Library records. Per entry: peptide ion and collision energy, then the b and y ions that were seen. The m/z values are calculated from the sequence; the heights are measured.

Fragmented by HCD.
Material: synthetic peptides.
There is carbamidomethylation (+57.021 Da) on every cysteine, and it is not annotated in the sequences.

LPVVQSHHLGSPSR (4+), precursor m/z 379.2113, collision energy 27
175.119; 12 y1
180.106; 23 y3^2
211.144; 5 b2
262.151; 17 y2
310.213; 5 b3
359.204; 49 y3
377.204; 23 y7^2
435.234; 10 y12^3
445.733; 11 y8^2
446.236; 13 y4
449.748; 10 b8^2
467.585; 71 y13^3
489.249; 15 y9^2
503.257; 50 y5
534.801; 3 b10^2
553.279; 25 y10^2
602.813; 100 y11^2
616.341; 34 y6
652.347; 37 y12^2
753.400; 26 y7
890.459; 5 y8
977.491; 8 y9

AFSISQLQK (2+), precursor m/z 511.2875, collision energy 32
147.113; 9 y1
219.113; 34 b2
275.171; 12 y2
306.145; 13 b3
358.719; 1 y6^2
388.255; 14 y3
402.235; 1 y7^2
419.229; 1 b4
475.769; 1 y8^2
516.314; 6 y4
603.346; 59 y5
716.430; 22 y6
803.462; 100 y7
950.531; 3 y8

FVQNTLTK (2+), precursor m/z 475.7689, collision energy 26
147.113; 17 y1
247.144; 36 b2
248.160; 7 y2
352.701; 3 y6^2
375.203; 5 b3
402.235; 10 y7^2
590.293; 8 b5
704.394; 100 y6
803.462; 14 y7

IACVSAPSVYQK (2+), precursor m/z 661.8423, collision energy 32
147.113; 8 y1
185.128; 29 b2
275.171; 16 y2
345.159; 77 b3
361.198; 2 y6^2
438.235; 45 y3
444.228; 3 b4
531.260; 2 b5
537.303; 10 y4
569.782; 3 y10^2
602.297; 2 b6
605.300; 4 y11^2
624.335; 5 y5
721.388; 100 y6
786.381; 1 b8
792.425; 28 y7
879.457; 97 y8
885.450; 1 b9
978.525; 32 y9
1138.556; 13 y10
1209.593; 6 y11

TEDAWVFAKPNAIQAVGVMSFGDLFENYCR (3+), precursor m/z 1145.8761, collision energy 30
175.119; 22 y1
231.098; 18 b2
335.150; 26 y2
346.124; 24 b3
417.162; 39 b4
498.213; 23 y3
603.241; 33 b5
612.256; 35 y4
702.309; 32 b6
741.298; 32 y5
786.396; 15 b14^2
821.915; 27 b15^2
888.367; 53 y6
899.960; 18 b17^2
920.415; 14 b8
1001.451; 54 y7
1173.499; 100 y9
1194.559; 12 y21^2
1320.568; 65 y10
1407.600; 72 y11
1538.640; 65 y12
1694.730; 44 y14

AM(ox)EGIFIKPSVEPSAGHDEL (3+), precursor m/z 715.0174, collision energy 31
132.102; 2 y1
219.080; 61 b2
348.122; 17 b3
376.171; 2 y3
405.144; 20 b4
413.190; 41 y8^2
513.230; 14 y4
518.228; 11 b5
570.252; 16 y5
619.288; 16 y12^2
641.289; 14 y6
665.296; 10 b6
683.336; 29 y13^2
728.321; 15 y7
739.878; 4 y14^2
778.380; 8 b7
813.412; 19 y15^2
825.374; 100 y8
869.954; 4 y16^2
884.440; 1 b17^2
898.465; 16 y17^2
962.986; 21 y18^2
1053.485; 5 y10
1090.560; 1 b10
1140.517; 8 y11
1189.629; 2 b11
1237.570; 75 y12
1318.671; 2 b12
1365.664; 11 y13
1478.749; 3 y14
1625.817; 1 y15

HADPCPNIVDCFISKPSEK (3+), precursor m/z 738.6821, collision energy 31
147.113; 83 y1
276.155; 27 y2
339.637; 14 b6^2
363.187; 8 y3
396.658; 33 b7^2
453.200; 42 b8^2
460.240; 78 y4
502.735; 10 b9^2
548.279; 26 y9^2
560.248; 7 b10^2
581.214; 21 b5
588.335; 13 y5
605.792; 22 y10^2
655.326; 18 y11^2
675.367; 65 y6
788.451; 29 y7
792.309; 100 b7
817.416; 11 y14^2
905.393; 44 b8
935.520; 23 y8
1095.550; 32 y9
1210.577; 38 y10
1309.646; 18 y11

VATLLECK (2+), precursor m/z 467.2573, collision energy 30
147.113; 17 y1
171.113; 63 b2
272.160; 18 b3
307.143; 54 y2
331.681; 3 y5^2
382.205; 3 y6^2
436.186; 27 y3
549.270; 80 y4
662.354; 40 y5
763.402; 100 y6
834.439; 46 y7

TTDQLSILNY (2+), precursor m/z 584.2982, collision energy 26
182.081; 100 y1
203.103; 8 b2
296.124; 62 y2
409.208; 20 y3
446.188; 12 b4
559.272; 26 b5
609.324; 8 y5
646.304; 14 b6
759.388; 29 b7

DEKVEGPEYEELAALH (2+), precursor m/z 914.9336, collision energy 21
156.077; 100 y1
269.161; 20 y2
373.172; 21 b3
411.235; 15 y4
472.240; 65 b4
601.283; 68 b5
658.304; 28 b6
780.857; 20 b14^2
792.899; 48 y14^2
857.420; 87 y15^2
1171.563; 25 y10
1228.584; 58 y11
1357.627; 40 y12

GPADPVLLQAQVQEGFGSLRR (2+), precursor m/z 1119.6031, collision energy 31
155.081; 1 b2
175.119; 6 y1
226.119; 1 b3
341.146; 3 b4
438.198; 1 b5
537.267; 2 b6
588.358; 1 y5
650.351; 2 b7
674.360; 1 y12^2
763.435; 1 b8
792.448; 5 y7
794.931; 1 y14^2
851.473; 1 y15^2
891.493; 1 b9
921.490; 1 y8
949.534; 100 y17^2
962.531; 1 b10
1007.047; 1 y18^2
1042.566; 1 y19^2
1049.549; 1 y9
1090.589; 1 b11
1091.092; 1 y20^2
1148.617; 1 y10
1276.676; 1 y11
1347.713; 1 y12
1446.759; 1 b14
1475.771; 1 y13
1588.855; 1 y14

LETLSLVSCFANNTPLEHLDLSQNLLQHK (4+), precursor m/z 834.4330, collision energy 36
147.113; 5 y1
243.134; 100 b2
284.172; 75 y2
344.182; 60 b3
412.230; 24 y3
525.314; 25 y4
544.298; 5 b5
595.660; 4 y15^3
638.398; 9 y5
657.382; 13 b6
705.371; 22 y18^3
723.397; 15 y12^2
752.441; 15 y6
787.918; 11 y13^2
880.500; 13 y7
892.986; 82 y15^2
943.510; 23 y16^2
967.532; 30 y8
1000.532; 16 y17^2
1057.553; 17 y18^2
1080.616; 26 y9
1093.072; 28 y19^2
1166.606; 18 y20^2
1195.643; 42 y10
1290.137; 14 y22^2
1308.727; 26 y11
1445.786; 24 y12
1784.965; 14 y15

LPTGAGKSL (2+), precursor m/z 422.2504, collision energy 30
132.102; 3 y1
211.144; 10 b2
219.134; 8 y2
238.147; 1 y5^2
266.658; 1 y6^2
312.192; 2 b3
317.182; 2 y7^2
347.229; 3 y3
356.703; 10 b8^2
365.708; 100 y8^2
369.213; 1 b4
404.250; 6 y4
440.250; 1 b5
475.287; 4 y5
497.272; 1 b6
532.309; 19 y6
625.367; 2 b7
633.357; 24 y7
712.399; 2 b8
730.409; 9 y8

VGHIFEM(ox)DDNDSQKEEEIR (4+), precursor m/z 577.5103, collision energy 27
157.097; 2 b2
175.119; 6 y1
277.658; 1 b5^2
288.203; 22 y2
294.156; 19 b3
342.179; 13 b6^2
402.217; 8 y6^2
407.240; 17 b4
415.697; 30 b7^2
416.534; 1 y10^3
417.246; 7 y3
466.246; 3 y7^2
473.210; 15 b8^2
493.218; 2 y12^3
509.762; 32 y8^2
530.724; 15 b9^2
542.230; 19 y13^3
546.288; 14 y4
554.309; 19 b5
567.275; 39 y9^2
585.244; 4 y14^3
587.745; 3 b10^2
624.297; 68 y10^2
634.267; 9 y15^3
645.259; 5 b11^2
671.962; 1 y16^3
675.331; 17 y5
681.810; 52 y11^2
683.351; 34 b6
688.775; 1 b12^2
717.648; 1 y17^3
736.655; 17 y18^3
739.324; 100 y12^2
803.426; 7 y6
812.841; 21 y13^2
830.387; 3 b7
877.363; 5 y14^2
881.373; 1 b15^2
931.484; 1 y7
945.413; 3 b8
950.897; 2 y15^2
1007.439; 1 y16^2
1018.516; 1 y8
1060.440; 1 b9